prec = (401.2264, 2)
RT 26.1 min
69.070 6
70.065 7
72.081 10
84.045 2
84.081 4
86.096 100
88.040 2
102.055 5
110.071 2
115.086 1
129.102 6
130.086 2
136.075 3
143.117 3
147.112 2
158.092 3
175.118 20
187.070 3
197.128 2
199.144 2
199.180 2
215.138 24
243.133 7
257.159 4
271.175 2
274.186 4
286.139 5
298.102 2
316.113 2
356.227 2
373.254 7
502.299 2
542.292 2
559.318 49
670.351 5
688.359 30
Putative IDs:
* IEGEVVR (0.99)
Calculated monoisotopic mass: 800.4392 Da; Error: -1.2 ppm; Share of listed intensity explained: 88%; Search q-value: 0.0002; Source protein: UspA domain-containing protein (MEDL_42557, A0A8S3TL51); Location: 89-95; Organism: Mytilus edulis; Residues the ladder does not order: none
Assignments:
ion	m/z
immonium L/I	86.10
y5	559.32
y6	688.36
a2	215.14
y1	175.12
immonium V	72.08
y3	373.25
b2	243.13
immonium E	102.06
internal-GEV	286.14
y6-H2O	670.35
y2-NH3	257.16
y2	274.19
internal-EG	187.07
y1-NH3	158.09
internal-EGE	316.11
immonium E-H2O	84.05
internal-VV	199.14
y3-NH3	356.23
internal-EGE-H2O	298.10
y5-NH3	542.29
y4	502.30

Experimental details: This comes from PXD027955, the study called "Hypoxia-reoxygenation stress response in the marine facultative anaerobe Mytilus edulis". Sample: Mytilus edulis. Sample details: material: digestive gland mitochondria; extract: phosphoprotein enrichment; treatment: normoxic control. Digestion was done with trypsin. Measured on Q Exactive.